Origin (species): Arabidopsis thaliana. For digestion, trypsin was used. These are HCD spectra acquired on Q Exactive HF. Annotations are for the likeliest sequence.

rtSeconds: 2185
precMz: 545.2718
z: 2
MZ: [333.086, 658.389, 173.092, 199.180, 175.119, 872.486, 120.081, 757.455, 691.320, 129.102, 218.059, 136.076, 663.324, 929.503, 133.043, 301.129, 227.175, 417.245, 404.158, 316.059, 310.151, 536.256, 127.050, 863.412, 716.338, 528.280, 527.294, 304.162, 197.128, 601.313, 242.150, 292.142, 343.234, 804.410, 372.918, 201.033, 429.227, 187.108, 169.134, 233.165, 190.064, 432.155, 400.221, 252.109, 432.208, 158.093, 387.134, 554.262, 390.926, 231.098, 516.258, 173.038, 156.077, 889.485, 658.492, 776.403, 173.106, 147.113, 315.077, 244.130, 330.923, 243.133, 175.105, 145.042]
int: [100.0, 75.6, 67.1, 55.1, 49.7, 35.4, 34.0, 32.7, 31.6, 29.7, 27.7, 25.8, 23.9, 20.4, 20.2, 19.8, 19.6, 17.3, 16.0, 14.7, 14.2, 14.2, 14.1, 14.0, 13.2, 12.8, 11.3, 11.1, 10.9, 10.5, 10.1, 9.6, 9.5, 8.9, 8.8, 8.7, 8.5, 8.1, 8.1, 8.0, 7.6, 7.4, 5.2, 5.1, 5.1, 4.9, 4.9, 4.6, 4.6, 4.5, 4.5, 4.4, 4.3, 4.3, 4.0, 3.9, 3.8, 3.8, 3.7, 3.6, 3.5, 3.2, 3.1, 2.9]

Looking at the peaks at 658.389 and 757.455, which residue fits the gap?
The difference is 99.066, which corresponds to valine (V), residue mass 99.068.

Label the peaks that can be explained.
175.119 y1+ +R
304.162 y2+ +E
417.245 y3+ +L
658.389 y5+ +IQ
757.455 y6+ +V
872.486 y7+ +D
929.503 y8+ +G
218.059 b2+ +C[Carbamidomethyl]G
333.086 b3+ +D
432.155 b4+ +V
158.093 y1-NH3+
400.221 y3-NH3+
527.294 y4-H2O+
528.280 y4-NH3+
315.077 b3-H2O+
133.043 a1+
190.064 a2+
404.158 a4+
242.150 internal-IQ
243.133 internal-LE

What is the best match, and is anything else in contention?
#1 C[Carbamidomethyl]GDVIQLER, 0.99

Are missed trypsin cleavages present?
Zero missed sites.

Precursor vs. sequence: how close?
The deviation from the calculated m/z of 545.2715 is +0.6 ppm.

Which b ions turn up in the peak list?
b2, b3 and b4.

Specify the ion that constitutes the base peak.
At m/z 333.086: b3+, corresponding to the first 3 residues (CGD), charge 1+.